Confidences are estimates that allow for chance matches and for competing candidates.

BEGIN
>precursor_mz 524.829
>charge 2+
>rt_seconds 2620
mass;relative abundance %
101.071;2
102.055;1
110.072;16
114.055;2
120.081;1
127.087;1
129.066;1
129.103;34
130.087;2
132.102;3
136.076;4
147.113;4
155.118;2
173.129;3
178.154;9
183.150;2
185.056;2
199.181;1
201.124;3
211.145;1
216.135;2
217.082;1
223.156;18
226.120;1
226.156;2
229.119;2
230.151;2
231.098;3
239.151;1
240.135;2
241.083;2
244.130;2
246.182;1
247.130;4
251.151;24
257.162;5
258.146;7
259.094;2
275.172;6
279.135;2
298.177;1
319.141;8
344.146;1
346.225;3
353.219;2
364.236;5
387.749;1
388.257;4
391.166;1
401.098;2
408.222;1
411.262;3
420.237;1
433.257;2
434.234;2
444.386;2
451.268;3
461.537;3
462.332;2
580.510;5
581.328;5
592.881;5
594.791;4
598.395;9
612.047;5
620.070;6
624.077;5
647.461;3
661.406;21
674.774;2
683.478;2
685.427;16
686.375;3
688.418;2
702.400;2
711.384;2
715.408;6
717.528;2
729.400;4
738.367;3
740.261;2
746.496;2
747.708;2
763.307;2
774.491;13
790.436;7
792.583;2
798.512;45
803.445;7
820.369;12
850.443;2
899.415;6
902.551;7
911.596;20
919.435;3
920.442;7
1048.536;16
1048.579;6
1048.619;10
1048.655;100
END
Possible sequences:
* HLISPLIQK, probability 0.99
Modified residues: none | Calculated mass: 1047.6441 Da | Explained intensity: 60% | Bonds covered: 7 of 8 | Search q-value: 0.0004 | Organism: Homo sapiens | Order not fixed by the main ion series: P5-L6
Marked peaks: 147.11 y1, 275.17 y2, 388.26 y3, 598.40 y5, 685.43 y6, 798.51 y7, 911.60 y8, 251.15 b2, 364.24 b3, 451.27 b4, 661.41 b6, 774.49 b7, 387.75 b7++, 902.55 b8, 129.10 y1-H2O, 130.09 y1-NH3, 257.16 y2-H2O, 258.15 y2-NH3, 346.23 b3-H2O, 433.26 b4-H2O, 223.16 a2, 746.50 a7, 1048.66 precursor, 298.18 internal ISP, 411.26 internal LISP, 101.07 Imm-Q, 110.07 Imm-H

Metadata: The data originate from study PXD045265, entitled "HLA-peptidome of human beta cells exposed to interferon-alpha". Species sampled: Homo sapiens. Immunopeptidomics of the human ECN90 beta-cell line, resting or exposed to interferon-alpha, to see how the cytokine changes the HLA class I peptide repertoire. Only interferon-alpha-treated runs are present in this subset, with biological replicates split into odd and even HPLC fractions. Recorded for this sample: strain: ECN90 beta-cell line; material: pancreatic beta cells; treatment: interferon-alpha; fraction: even HPLC fractions pool. Enzyme: none (no digestion step). For these measurements the instrument was Q Exactive HF.